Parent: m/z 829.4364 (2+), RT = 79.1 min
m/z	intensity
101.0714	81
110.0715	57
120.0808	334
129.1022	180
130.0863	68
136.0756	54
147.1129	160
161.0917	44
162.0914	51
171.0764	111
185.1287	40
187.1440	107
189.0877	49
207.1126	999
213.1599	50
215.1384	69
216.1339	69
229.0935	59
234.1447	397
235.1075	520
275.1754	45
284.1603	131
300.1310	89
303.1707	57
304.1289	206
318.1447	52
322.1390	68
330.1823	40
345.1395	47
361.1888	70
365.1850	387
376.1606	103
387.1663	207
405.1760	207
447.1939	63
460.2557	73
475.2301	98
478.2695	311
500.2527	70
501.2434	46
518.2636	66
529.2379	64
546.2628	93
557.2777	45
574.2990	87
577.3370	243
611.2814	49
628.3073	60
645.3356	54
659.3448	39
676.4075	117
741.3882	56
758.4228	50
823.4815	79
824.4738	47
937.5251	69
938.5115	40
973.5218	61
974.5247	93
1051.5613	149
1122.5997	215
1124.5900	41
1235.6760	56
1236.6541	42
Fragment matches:
120.0808,F immonium
129.1022,y1-H2O
130.0863,y1-NH3
147.1129,y1
161.0917,ST-CO internal
171.0764,ST-H2O internal
185.1287,LA internal
187.1440,TL-CO internal
189.0877,ST internal
207.1126,a2
213.1599,VI internal
215.1384,TL internal
216.1339,y2-H2O
229.0935,NN internal
234.1447,y2
235.1075,b2
300.1310,ANN internal
304.1289,b3-H2O
322.1390,b3
361.1888,NFV internal
365.1850,y3
376.1606,NNF internal
405.1760,b4-H2O
460.2557,y4-H2O
475.2301,NNFV internal
478.2695,y4
518.2636,b5-H2O
577.3370,y5
676.4075,y6
823.4815,y7
937.5251,y8
1051.5613,y9
1122.5997,y10
1235.6760,y11
Proposed peptide: SFSTLANNFVVIMSK
Assignment confidence: 0.99
Modified residues: none
Theoretical neutral mass: 1656.8545 Da
Mass error: +2.2 ppm
Neutral mass: 1656.858 Da
Stretches of unproven order: S1-F2

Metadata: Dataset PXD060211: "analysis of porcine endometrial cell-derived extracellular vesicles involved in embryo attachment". The biological source of the sample is Sus scrofa domesticus. Enzymatic digestion was performed using trypsin. Note that the instrument was Q Exactive.